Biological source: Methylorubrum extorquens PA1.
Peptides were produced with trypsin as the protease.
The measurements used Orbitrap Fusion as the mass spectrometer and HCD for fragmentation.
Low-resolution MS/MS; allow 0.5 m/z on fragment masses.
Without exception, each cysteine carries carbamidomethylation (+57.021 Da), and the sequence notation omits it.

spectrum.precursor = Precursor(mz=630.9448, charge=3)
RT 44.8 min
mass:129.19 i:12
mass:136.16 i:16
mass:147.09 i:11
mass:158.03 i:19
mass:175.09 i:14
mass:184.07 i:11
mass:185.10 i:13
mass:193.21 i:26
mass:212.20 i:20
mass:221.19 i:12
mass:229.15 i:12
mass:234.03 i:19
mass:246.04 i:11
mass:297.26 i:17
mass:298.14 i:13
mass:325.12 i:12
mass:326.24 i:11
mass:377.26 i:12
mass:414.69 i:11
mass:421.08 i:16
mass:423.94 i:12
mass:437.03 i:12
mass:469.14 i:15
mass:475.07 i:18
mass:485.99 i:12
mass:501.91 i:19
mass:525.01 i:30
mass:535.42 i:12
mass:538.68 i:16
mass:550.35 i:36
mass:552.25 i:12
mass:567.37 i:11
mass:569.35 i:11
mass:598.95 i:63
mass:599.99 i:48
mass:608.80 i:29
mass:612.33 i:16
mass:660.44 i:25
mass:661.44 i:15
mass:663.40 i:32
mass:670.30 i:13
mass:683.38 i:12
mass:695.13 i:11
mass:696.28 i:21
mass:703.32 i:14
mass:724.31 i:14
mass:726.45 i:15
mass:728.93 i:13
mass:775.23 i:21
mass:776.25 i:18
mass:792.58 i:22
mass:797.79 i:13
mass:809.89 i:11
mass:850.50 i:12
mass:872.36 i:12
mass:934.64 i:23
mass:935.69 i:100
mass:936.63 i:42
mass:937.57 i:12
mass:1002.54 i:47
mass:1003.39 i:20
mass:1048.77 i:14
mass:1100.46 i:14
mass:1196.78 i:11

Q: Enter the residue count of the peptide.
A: It has 17 residues.

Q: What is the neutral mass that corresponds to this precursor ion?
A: Evaluating 3 × (m/z − 1.00728) gives 1889.813 Da.

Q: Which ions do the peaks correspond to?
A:
598.95 → y11++
1002.54 → y9
550.35 → y10++
663.40 → y6
193.21 → a2
1003.39 → y9 isotope
501.91 → y9++
136.16 → immonium Y
221.19 → b2
129.19 → y1-H2O
695.13 → b6
1196.78 → y11
147.09 → y1

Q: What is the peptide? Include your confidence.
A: GYMNNDPPPELNDEASK
Est. probability: 0.99
Other contenders: nothing close

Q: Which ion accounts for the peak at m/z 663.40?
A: That's y6 at m/z 663.40, in other words the last 6 residues (NDEASK), charge 1+.

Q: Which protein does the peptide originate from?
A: MxaD family protein (TK0001_4135, A0A2N9ATS0), residues 149 to 165; the same sequence is also encoded elsewhere (other genes: 2).

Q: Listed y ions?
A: y1, y6, y9, y10 and y11.